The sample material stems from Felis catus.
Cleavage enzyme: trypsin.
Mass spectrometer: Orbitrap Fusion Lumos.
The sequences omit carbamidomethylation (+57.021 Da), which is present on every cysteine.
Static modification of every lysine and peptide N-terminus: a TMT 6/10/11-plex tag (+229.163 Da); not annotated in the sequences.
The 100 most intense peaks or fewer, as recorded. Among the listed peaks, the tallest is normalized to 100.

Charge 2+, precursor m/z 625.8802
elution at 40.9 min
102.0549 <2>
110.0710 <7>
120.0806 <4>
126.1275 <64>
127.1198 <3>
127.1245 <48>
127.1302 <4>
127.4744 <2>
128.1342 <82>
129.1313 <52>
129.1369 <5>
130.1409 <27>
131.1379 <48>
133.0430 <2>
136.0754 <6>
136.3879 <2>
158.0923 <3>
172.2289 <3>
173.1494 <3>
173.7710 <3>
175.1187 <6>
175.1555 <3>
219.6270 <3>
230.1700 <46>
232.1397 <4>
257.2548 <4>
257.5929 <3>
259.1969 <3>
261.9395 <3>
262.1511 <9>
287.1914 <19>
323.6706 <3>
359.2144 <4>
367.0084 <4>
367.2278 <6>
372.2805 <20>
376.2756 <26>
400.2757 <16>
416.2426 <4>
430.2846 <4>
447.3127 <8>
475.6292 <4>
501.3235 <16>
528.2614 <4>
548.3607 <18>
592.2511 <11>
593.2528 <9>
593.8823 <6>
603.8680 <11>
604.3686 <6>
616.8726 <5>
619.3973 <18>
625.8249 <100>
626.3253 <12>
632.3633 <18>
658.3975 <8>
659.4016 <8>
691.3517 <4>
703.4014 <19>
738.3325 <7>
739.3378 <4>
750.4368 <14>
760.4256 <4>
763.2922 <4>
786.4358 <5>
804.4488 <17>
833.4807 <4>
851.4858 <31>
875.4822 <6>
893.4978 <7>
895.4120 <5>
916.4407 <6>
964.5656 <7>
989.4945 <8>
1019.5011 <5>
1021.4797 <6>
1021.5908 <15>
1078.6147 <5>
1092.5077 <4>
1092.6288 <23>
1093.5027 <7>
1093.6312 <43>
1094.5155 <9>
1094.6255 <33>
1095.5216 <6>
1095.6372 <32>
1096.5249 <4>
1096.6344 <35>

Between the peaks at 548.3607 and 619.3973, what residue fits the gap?
The match is alanine (A): gap 71.0366, residue mass 71.0371.

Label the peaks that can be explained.
376.2756 y1
447.3127 y2
548.3607 y3
619.3973 y4
750.4368 y5
851.4858 y6
964.5656 y7
287.1914 b1
400.2757 b2
501.3235 b3
632.3633 b4
703.4014 b5
804.4488 b6
875.4822 b7
430.2846 y2-NH3
833.4807 y6-H2O
786.4358 b6-H2O
259.1969 a1
372.2805 a2
604.3686 a4
616.8726 prec-H2O^2
230.1700 tag ion
126.1275 tag reporter
127.1198 tag reporter
127.1245 tag reporter
127.1302 tag reporter
128.1342 tag reporter
129.1313 tag reporter
129.1369 tag reporter
130.1409 tag reporter
131.1379 tag reporter

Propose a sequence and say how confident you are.
GITMATAK - 99%

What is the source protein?
Talin 1 (TLN1, A0ABI7X3Y4), residues 2198 to 2205; the same sequence is also encoded elsewhere (other genes: 1).